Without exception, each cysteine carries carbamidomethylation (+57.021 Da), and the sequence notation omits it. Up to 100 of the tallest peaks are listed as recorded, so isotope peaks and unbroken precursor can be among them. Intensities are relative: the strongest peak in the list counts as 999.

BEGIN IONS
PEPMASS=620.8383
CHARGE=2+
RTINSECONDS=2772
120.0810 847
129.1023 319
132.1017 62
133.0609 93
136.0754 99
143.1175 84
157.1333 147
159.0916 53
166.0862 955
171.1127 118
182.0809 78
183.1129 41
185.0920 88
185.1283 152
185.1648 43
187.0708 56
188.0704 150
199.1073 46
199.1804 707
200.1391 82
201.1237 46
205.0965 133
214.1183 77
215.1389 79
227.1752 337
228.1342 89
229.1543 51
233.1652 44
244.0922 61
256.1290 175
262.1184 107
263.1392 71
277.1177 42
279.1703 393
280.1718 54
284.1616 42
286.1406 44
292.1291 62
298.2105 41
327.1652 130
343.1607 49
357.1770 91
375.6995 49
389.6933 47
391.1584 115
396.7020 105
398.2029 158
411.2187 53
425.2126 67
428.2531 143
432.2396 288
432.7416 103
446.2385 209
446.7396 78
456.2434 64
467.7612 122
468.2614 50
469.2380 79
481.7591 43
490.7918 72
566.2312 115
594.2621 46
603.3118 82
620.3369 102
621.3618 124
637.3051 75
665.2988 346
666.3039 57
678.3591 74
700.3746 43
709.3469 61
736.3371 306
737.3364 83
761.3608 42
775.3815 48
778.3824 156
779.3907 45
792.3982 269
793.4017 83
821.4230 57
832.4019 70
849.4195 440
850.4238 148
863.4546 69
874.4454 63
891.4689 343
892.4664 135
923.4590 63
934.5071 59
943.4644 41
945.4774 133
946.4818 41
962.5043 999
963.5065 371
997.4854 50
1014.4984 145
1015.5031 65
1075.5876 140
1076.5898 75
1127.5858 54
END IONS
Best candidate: ILANEHNVALF (99%)
Monoisotopic mass: 1239.6612 Da
Precursor mass error: +0.7 ppm
Matched intensity: 54%
Backbone bonds with an ion: 9 of 10
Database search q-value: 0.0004
Measured neutral mass: 1239.662 Da
Order taken from the database: N4-E5
Fragment annotation:
- imm F, 120.0810
- internal VA-CO, 143.1175
- internal LA-CO, 157.1333
- y1, 166.0862
- internal VA, 171.1127
- internal LA, 185.1283
- a2, 199.1804
- internal NV, 214.1183
- b2, 227.1752
- internal NE, 244.0922
- y2, 279.1703
- y2 iso1, 280.1718
- b3, 298.2105
- b7++, 396.7020
- b8++, 446.2385
- b8++ iso1, 446.7396
- b9++, 481.7591
- b6, 678.3591
- y6, 700.3746
- b7-NH3, 775.3815
- b7, 792.3982
- b7 iso1, 793.4017
- b8-NH3, 874.4454
- b8, 891.4689
- b8 iso1, 892.4664
- a9, 934.5071
- y8, 943.4644
- b9-NH3, 945.4774
- b9-NH3 iso1, 946.4818
- b9, 962.5043
- b9 iso1, 963.5065
- y9, 1014.4984
- y9 iso1, 1015.5031
- b10, 1075.5876
- b10 iso1, 1076.5898
- y10, 1127.5858

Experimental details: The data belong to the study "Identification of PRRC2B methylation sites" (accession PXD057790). The origin of the sample is Homo sapiens. The study asks whether arginines in the RG-rich regions of the human RNA-binding protein PRRC2B are methylated. HA-tagged PRRC2B was immunoprecipitated from transfected HEK 293T cells, digested with chymotrypsin and analysed by LC-MS/MS to map methylated arginines. Sample conditions: strain: HEK 293T; extract: chymotrypsin digest. Digestion protease: chymotrypsin. Fragmentation: HCD; instrument: Q Exactive.